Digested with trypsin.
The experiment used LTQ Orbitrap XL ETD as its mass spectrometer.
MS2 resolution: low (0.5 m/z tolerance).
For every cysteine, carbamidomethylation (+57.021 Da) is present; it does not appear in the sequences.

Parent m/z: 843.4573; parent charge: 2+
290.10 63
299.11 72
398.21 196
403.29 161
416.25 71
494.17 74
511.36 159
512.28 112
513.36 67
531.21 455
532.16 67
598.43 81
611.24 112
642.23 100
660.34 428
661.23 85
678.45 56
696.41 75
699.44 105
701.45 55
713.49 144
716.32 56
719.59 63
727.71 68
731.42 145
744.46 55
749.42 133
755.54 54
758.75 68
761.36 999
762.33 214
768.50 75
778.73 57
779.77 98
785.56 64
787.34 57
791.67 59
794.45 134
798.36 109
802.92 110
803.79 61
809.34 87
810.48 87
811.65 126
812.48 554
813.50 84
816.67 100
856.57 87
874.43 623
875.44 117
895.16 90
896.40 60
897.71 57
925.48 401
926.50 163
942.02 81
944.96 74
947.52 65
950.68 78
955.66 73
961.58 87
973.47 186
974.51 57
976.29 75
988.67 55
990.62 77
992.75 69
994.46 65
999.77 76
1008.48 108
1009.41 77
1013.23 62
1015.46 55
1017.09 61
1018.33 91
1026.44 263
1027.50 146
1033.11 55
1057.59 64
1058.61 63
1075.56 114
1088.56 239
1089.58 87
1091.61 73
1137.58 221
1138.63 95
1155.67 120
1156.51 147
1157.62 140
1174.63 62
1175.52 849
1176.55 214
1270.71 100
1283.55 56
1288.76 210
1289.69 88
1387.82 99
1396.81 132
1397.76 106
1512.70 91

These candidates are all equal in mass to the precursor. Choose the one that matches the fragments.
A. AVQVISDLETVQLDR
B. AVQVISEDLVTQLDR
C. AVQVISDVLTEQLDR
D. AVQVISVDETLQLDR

C, that is, AVQVISDVLTEQLDR. b and y ions that find a matching peak: 19 for A, 18 for B, 23 for C and 17 for D.

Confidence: firm, 99%
Fragment matches:
* 290.10 = y_2
* 299.11 = b_3
* 398.21 = b_4
* 403.29 = y_3
* 494.17 = b_5-NH3
* 511.36 = b_5
* 531.21 = y_4
* 532.16 = y_4 iso1
* 598.43 = b_6
* 660.34 = y_5
* 661.23 = y_5 iso1
* 696.41 = b_7-NH3
* 713.49 = b_7
* 761.36 = y_6
* 762.33 = y_6 iso1
* 794.45 = b_8-H2O
* 812.48 = b_8
* 813.50 = b_8 iso1
* 874.43 = y_7
* 875.44 = y_7 iso1
* 925.48 = b_9
* 926.50 = b_9 iso1
* 973.47 = y_8
* 974.51 = y_8 iso1
* 1008.48 = b_10-H2O
* 1009.41 = b_10-H2O iso1
* 1026.44 = b_10
* 1027.50 = b_10 iso1
* 1088.56 = y_9
* 1089.58 = y_9 iso1
* 1137.58 = b_11-H2O
* 1155.67 = b_11
* 1175.52 = y_10
* 1176.55 = y_10 iso1
* 1283.55 = b_12
* 1288.76 = y_11
* 1289.69 = y_11 iso1
* 1387.82 = y_12
* 1396.81 = b_13
* 1397.76 = b_13 iso1